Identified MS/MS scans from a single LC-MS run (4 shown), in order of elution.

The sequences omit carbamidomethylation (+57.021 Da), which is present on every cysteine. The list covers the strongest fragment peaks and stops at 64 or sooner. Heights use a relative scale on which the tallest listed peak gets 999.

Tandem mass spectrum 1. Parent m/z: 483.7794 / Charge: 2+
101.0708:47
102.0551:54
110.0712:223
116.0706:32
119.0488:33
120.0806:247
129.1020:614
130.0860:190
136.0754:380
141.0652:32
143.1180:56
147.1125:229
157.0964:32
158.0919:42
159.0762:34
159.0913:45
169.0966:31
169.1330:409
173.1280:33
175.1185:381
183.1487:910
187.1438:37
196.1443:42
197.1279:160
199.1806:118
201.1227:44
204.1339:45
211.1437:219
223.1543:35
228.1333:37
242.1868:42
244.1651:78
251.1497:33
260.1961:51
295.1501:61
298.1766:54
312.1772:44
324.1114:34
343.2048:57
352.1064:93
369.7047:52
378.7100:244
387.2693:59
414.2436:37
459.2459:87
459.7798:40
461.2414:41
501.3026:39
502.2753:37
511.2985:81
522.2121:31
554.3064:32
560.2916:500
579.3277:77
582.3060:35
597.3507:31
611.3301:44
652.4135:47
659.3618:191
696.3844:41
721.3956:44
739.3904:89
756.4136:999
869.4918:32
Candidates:
#1 PLPVTFHR [confident, 99%]
Monoisotopic mass: 965.5447 Da; Share of listed intensity explained: 61%; Protein match: Copper homeostasis protein cutC homolog (CUTC, Q9NTM9); Position in protein: 139-146; Order not fixed by the main ion series: none
Peak labels: 110.0712 -> imm H | 120.0806 -> imm F | 158.0919 -> y1-NH3 | 169.1330 -> internal-PV-CO | 173.1280 -> internal-VT-CO | 175.1185 -> y1 | 183.1487 -> a2 | 197.1279 -> internal-PV | 201.1227 -> internal-VT | 211.1437 -> b2 | 295.1501 -> y2-NH3 | 298.1766 -> internal-PVT | 312.1772 -> y2 | 369.7047 -> y6-H2O²⁺ | 378.7100 -> y6²⁺ | 459.2459 -> y3 | 560.2916 -> y4 | 582.3060 -> internal-PVTFH | 659.3618 -> y5 | 739.3904 -> y6-NH3 | 756.4136 -> y6 | 869.4918 -> y7

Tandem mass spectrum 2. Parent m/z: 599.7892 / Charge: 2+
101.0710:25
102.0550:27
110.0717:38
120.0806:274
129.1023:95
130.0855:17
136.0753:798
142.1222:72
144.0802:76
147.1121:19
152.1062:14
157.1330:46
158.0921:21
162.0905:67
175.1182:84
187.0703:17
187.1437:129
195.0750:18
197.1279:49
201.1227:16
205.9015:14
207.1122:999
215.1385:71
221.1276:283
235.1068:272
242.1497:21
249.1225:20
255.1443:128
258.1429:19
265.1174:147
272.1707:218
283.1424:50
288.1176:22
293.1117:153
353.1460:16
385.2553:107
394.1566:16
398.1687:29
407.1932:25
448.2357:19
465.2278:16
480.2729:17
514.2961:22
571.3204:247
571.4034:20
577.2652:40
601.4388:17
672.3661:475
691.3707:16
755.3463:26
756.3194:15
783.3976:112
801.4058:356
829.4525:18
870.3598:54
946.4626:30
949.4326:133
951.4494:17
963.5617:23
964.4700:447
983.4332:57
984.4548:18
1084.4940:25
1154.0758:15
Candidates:
#1 SFYETGEIPR [confident, 99%]
Monoisotopic mass: 1197.5666 Da; Share of listed intensity explained: 74%; Protein match: Nucleolar protein 56 (NOP56, O00567); Position in protein: 406-415; Order not fixed by the main ion series: S1-F2
Peak labels: 102.0550 -> imm E | 120.0806 -> imm F | 136.0753 -> imm Y | 158.0921 -> y1-NH3 | 175.1182 -> y1 | 187.0703 -> internal-GE | 207.1122 -> a2 | 235.1068 -> b2 | 255.1443 -> y2-NH3 | 265.1174 -> internal-YE-CO | 272.1707 -> y2 | 288.1176 -> internal-ETG | 293.1117 -> internal-YE | 385.2553 -> y3 | 394.1566 -> internal-YET | 398.1687 -> b3 | 514.2961 -> y4 | 571.3204 -> y5 | 672.3661 -> y6 | 783.3976 -> y7-H2O | 801.4058 -> y7 | 946.4626 -> y8-H2O | 964.4700 -> y8

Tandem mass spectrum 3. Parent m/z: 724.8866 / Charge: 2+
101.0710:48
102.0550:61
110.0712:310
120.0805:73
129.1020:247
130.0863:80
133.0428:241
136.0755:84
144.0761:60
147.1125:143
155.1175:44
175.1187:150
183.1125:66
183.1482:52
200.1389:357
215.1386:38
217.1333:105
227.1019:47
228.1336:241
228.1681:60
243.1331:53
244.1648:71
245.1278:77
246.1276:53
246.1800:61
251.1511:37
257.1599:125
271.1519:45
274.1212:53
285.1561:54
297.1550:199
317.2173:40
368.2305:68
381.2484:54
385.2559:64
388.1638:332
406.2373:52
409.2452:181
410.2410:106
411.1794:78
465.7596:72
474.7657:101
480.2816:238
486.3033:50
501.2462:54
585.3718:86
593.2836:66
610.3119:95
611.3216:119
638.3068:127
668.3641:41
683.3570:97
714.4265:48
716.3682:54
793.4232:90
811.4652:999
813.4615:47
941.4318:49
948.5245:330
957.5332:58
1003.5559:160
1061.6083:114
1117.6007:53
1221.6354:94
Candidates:
#1 NLCIHPEVTPLR [confident, 99%]
Monoisotopic mass: 1447.7606 Da; Share of listed intensity explained: 59%; Protein match: General transcription and DNA repair factor IIH helicase subunit XPD (ERCC2, P18074); Position in protein: 114-125; Order not fixed by the main ion series: N1-L2, P6-E7, P10-L11
Peak labels: 102.0550 -> imm E | 110.0712 -> imm H | 133.0428 -> imm C(cam) | 175.1187 -> y1 | 200.1389 -> a2 | 227.1019 -> internal-PE | 228.1336 -> b2 | 246.1276 -> internal-LC-CO | 251.1511 -> internal-IH | 274.1212 -> internal-LC | 368.2305 -> y3-NH3 | 385.2559 -> y3 | 388.1638 -> b3 | 406.2373 -> y7²⁺ | 411.1794 -> internal-CIH | 465.7596 -> y8-H2O²⁺ | 474.7657 -> y8²⁺ | 486.3033 -> y4 | 501.2462 -> b4 | 585.3718 -> y5 | 610.3119 -> a5 | 611.3216 -> y10²⁺ | 638.3068 -> b5 | 716.3682 -> p-NH3²⁺ | 811.4652 -> y7 | 948.5245 -> y8 | 1061.6083 -> y9 | 1221.6354 -> y10

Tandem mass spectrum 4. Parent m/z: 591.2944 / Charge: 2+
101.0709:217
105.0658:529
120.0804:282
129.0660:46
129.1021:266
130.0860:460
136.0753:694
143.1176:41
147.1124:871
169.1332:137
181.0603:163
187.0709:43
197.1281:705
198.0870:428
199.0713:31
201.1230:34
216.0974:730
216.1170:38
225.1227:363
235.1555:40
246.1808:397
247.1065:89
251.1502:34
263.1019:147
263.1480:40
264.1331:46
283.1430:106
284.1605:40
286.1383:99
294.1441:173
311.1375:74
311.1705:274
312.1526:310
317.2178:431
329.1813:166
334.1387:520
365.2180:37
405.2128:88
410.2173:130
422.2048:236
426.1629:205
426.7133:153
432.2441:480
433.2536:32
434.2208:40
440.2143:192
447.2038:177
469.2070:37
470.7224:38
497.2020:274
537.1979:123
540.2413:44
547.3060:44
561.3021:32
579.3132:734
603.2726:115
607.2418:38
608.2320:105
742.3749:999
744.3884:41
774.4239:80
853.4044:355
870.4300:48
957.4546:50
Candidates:
#1 [Gln->pyro-Glu]-QLSQYFDAVK [confident, 99%]
Monoisotopic mass: 1180.5764 Da; Share of listed intensity explained: 84%; Protein match: WW domain-binding protein 11 (WBP11, Q9Y2W2); Position in protein: 120-129; Order not fixed by the main ion series: Q1-L2
Peak labels: 101.0709 -> imm Q | 120.0804 -> imm F | 129.1021 -> y1-H2O | 130.0860 -> y1-NH3 | 136.0753 -> imm Y | 147.1124 -> y1 | 187.0709 -> internal-DA | 197.1281 -> a2 | 198.0870 -> internal-SQ-H2O | 201.1230 -> internal-LS | 216.0974 -> internal-SQ | 225.1227 -> b2 | 246.1808 -> y2 | 263.1019 -> internal-FD | 283.1430 -> internal-YF-CO | 284.1605 -> a3 | 286.1383 -> internal-DAV | 294.1441 -> b3-H2O | 311.1375 -> internal-YF | 311.1705 -> internal-LSQ-H2O | 312.1526 -> b3 | 317.2178 -> y3 | 329.1813 -> internal-LSQ | 334.1387 -> internal-FDA | 422.2048 -> b4-H2O | 426.1629 -> internal-YFD | 426.7133 -> y7-H2O²⁺ | 432.2441 -> y4 | 440.2143 -> b4 | 470.7224 -> y8-NH3²⁺ | 497.2020 -> internal-YFDA | 561.3021 -> y5-H2O | 579.3132 -> y5 | 603.2726 -> b5 | 742.3749 -> y6 | 853.4044 -> y7-NH3 | 870.4300 -> y7 | 957.4546 -> y8

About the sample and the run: In terms of species, the sample is from Homo sapiens. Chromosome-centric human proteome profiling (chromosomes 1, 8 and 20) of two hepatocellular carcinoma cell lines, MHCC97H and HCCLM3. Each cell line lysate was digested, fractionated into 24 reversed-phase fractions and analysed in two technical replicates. MS/MS fragmentation: HCD.